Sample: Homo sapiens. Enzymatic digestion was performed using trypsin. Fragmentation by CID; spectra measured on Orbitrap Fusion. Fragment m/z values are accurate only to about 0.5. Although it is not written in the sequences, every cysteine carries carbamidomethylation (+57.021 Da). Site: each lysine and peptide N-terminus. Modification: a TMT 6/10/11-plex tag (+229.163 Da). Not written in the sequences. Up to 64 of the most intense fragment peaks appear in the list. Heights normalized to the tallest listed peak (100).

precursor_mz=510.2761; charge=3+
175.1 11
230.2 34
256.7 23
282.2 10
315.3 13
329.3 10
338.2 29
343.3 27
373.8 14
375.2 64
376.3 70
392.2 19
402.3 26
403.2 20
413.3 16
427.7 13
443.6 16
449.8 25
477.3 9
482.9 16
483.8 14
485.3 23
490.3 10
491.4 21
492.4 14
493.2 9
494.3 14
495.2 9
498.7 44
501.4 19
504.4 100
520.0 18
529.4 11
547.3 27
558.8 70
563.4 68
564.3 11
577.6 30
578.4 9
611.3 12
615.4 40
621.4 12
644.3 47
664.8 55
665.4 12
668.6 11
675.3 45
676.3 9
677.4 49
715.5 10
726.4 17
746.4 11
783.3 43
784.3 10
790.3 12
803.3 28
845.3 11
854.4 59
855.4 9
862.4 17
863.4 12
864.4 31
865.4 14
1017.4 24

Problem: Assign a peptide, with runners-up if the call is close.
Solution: VSFYGAYHSLR
Chance of being right: 0.99

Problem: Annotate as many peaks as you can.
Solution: 504.4 prec-H2O+++; 563.4 b3; 375.2 y3; 854.4 b6; 675.3 y5; 783.3 b5; 338.2 y5++; 803.3 y7; 402.3 y7++; 1017.4 b7; 256.7 y4++; 392.2 b5++; 726.4 b4; 494.3 y4-H2O; 373.8 y6++; 427.7 b6++; 621.4 b9++; 175.1 y1; 746.4 y6; 564.3 b3 isotope; 329.3 b1 or y5-H2O++; 784.3 b5 isotope; 855.4 b6 isotope; 676.3 y5 isotope

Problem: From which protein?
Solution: Extracellular matrix protein 2 (ECM2, O94769), residues 601 to 611.